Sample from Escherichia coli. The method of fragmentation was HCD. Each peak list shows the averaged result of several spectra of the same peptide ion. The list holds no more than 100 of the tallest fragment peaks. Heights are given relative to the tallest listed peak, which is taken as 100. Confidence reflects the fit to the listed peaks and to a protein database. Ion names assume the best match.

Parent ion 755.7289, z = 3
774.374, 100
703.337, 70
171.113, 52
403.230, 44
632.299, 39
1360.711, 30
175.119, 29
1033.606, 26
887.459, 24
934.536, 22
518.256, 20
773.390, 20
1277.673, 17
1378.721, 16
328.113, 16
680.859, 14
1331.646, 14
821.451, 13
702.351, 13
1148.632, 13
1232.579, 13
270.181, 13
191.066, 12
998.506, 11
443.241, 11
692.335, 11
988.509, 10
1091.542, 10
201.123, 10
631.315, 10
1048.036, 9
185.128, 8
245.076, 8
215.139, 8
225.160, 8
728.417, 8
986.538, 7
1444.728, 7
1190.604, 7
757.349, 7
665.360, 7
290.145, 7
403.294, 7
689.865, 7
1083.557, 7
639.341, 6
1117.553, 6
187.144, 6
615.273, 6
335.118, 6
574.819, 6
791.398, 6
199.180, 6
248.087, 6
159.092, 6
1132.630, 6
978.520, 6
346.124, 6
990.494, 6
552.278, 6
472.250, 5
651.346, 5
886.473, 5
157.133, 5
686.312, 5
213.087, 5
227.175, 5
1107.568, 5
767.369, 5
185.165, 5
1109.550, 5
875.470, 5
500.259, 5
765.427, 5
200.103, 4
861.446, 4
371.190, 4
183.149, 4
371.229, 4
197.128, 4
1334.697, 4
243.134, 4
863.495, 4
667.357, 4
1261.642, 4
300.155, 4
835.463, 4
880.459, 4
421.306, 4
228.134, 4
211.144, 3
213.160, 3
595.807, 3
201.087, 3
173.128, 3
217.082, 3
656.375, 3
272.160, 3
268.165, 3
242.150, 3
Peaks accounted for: 175.12: y1; 290.15: y2; 403.23: y3; 518.26: y4; 632.30: y5; 703.34: y6; 774.37: y7; 887.46: y8; 988.51: y9; 1117.55: y10; 1232.58: y11; 1331.65: y12; 1444.73: y13; 791.40: y14^2; 998.51: y18^2; 1048.04: y19^2; 1083.56: y20^2; 171.11: b2; 270.18: b3; 371.23: b4; 821.45: b8; 934.54: b9; 1033.61: b10; 1148.63: b11; 574.82: b11^2; 1277.67: b12; 639.34: b12^2; 1378.72: b13; 689.87: b13^2; 615.27: y5-NH3; 686.31: y6-NH3; 757.35: y7-NH3; 1360.71: b13-H2O; 680.86: b13-H2O^2; 157.13: internal LA-CO; 173.13: internal VT-CO; 185.13: internal LA; 185.17: internal IV-CO; 187.14: internal TL-CO; 197.13: internal TL-H2O; 201.12: internal VT; 213.16: internal IV; 215.14: internal TL; 217.08: internal DE-CO; 243.13: internal EL; 245.08: internal DE; 272.16: internal AVT; 328.11: internal DET-H2O; 346.12: internal DET
Candidates, best first:
1. VAVTELAHIVDETLAANN(deam)LDR: 0.99
PTMs: deamidation on N18
Elemental formula: C97H161N27O35
Calculated mass: 2264.1648 Da
Matched intensity: 72%
Bond coverage: 18 of 20
From protein: Beta-ketoacyl-[acyl-carrier-protein] synthase III (fabH, P0A6R0)
Protein's organism: Escherichia coli